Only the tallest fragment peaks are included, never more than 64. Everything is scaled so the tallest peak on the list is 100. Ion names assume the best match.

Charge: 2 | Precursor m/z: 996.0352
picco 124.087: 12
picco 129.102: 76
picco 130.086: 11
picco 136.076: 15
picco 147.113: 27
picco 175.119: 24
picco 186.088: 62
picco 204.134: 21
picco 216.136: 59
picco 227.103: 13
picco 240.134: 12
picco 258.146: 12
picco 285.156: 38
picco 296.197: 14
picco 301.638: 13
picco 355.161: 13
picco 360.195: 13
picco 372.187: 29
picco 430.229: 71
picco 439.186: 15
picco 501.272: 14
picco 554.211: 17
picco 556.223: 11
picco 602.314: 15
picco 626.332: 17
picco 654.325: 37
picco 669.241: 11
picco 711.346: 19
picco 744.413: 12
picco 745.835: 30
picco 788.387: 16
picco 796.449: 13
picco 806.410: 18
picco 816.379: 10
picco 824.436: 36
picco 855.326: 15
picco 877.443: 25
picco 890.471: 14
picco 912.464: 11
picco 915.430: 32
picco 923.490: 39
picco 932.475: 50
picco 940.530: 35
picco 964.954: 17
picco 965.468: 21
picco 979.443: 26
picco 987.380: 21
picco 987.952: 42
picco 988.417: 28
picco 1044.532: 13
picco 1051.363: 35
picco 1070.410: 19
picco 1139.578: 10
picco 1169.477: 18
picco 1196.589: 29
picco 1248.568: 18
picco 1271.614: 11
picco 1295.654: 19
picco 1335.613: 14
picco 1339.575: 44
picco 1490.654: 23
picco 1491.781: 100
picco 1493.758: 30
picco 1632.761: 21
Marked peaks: 147.113 y1 +K, 204.134 y2 +G, 430.229 y4 +PE, 501.272 y5 +A, 602.314 y6 +T, 806.410 y8 +GF, 877.443 y9 +A, 1139.578 y11 +YV, 1196.589 y12 +G, 1295.654 y13 +V, 1491.781 y15 +PV, 186.088 b2 +AN, 285.156 b3 +V, 372.187 b4 +S, 129.102 y1-H2O, 130.086 y1-NH3, 788.387 y8-H2O, 355.161 b4-NH3, 296.197 internal PVV, 136.076 imm Y
Likeliest peptide: ANVSKPVVGYVAGFTAPEGK
Reliability: 75%
Runners-up: nothing close
Observed mass: 1990.056 Da

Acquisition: Peptides were generated by digestion with trypsin. Instrument: Q Exactive HF; fragmentation: HCD.